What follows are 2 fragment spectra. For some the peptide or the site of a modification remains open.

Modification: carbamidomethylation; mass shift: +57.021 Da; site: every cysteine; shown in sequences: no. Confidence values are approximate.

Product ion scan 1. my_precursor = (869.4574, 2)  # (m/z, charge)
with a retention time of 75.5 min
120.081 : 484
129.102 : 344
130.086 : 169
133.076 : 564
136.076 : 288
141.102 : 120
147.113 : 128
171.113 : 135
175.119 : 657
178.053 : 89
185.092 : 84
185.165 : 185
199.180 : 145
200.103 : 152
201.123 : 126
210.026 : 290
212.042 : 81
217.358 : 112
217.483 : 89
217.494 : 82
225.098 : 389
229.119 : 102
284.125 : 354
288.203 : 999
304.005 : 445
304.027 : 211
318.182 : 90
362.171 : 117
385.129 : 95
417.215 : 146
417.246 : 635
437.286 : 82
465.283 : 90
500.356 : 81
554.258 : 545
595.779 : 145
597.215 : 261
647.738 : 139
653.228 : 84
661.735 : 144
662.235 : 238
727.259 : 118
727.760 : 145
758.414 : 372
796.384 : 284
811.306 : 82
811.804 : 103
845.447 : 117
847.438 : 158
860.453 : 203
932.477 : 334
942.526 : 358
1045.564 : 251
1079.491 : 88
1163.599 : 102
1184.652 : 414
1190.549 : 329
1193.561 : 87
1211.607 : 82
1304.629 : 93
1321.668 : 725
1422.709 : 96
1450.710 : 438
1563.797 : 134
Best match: AVFVDLEPTVIDEIR, carrying a sodium ion in place of a proton (+21.982 Da) at an undetermined site (0.90)
Neutral mass: 1736.900 Da
Fragment annotation: 175.119 = y1 +R | 288.203 = y2 +I | 942.526 = y8 | 1184.652 = y10 +LE | 171.113 = b2 +AV | 318.182 = b3 +F | 417.246 = b4 +V | 554.258 = b5 +D[Cation:Na] | 796.384 = b7 +LE | 1321.668 = b12 | 1450.710 = b13 +E | 1563.797 = b14 +I | 1304.629 = y11-NH3 | 1422.709 = a13 | 860.453 = p-H2O++ | 201.123 = int(TV) | 229.119 = int(ID) | 120.081 = imm. F

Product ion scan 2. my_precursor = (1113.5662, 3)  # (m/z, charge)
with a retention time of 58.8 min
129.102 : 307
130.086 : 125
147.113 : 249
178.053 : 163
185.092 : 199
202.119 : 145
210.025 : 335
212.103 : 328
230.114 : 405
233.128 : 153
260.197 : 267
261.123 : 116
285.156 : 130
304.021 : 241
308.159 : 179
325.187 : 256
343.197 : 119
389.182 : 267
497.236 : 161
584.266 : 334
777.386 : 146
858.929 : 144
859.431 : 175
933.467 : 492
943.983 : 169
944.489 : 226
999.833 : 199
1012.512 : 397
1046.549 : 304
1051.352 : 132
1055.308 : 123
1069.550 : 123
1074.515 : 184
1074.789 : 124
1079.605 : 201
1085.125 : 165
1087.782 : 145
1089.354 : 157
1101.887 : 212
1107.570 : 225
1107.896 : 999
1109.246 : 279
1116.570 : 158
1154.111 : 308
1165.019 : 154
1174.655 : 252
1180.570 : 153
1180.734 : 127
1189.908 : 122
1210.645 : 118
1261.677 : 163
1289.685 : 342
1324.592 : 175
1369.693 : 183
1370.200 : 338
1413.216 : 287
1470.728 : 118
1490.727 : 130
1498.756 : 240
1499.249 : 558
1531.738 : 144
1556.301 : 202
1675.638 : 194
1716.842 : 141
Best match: QTIGNSCGTIGLIHAVANNQDKLGFEDGS[Dehydrated]VLK (0.30); or QTIGNSCGTIGLIHAVANNQDKLGFED[Dehydrated]GSVLK (0.30); or QTIGNSCGTIGLIHAVANNQDKLGFE[Dehydrated]DGSVLK (0.25)
Neutral mass: 3337.677 Da
Fragment annotation for the leading candidate: 147.113 = y1 +K | 260.197 = y2 +L | 933.467 = y9 | 1046.549 = y10 +L | 1174.655 = y11 +K | 1289.685 = y12 +D | 1716.842 = y16 | 858.929 = y16++ | 943.983 = y18++ +AV | 1012.512 = y19++ +H | 1154.111 = y22++ +GLI | 1210.645 = y23++ +I | 1369.693 = y26++ +CGT | 1413.216 = y27++ +S | 1498.756 = y29++ +GN | 230.114 = b2 +QT | 343.197 = b3 +I | 1370.200 = b26++ | 1490.727 = b29++ +DGS[Dehydrated] | 129.102 = y1-H2O | 130.086 = y1-NH3 | 859.431 = y8-NH3 | 212.103 = b2-H2O | 325.187 = b3-H2O | 497.236 = b5-NH3 | 584.266 = b6-NH3 | 1074.515 = b21-NH3++ | 1531.738 = b30-NH3++ | 202.119 = a2 | 1107.570 = p-H2O+++ | 1107.896 = p-NH3+++ | 285.156 = int(IGN) | 944.489 = y18++ isotope | 1499.249 = y29++ isotope

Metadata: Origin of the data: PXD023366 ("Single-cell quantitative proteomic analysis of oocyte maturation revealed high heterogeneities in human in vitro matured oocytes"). Origin (species): Homo sapiens. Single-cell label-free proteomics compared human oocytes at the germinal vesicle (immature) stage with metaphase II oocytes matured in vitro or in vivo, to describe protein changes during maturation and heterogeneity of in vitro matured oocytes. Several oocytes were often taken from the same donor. Sample conditions: material: oocyte (single cell); time: metaphase II; treatment: in vivo maturation. Proteins were cut into peptides with trypsin. Spectra from Q Exactive HF, fragmentation method HCD.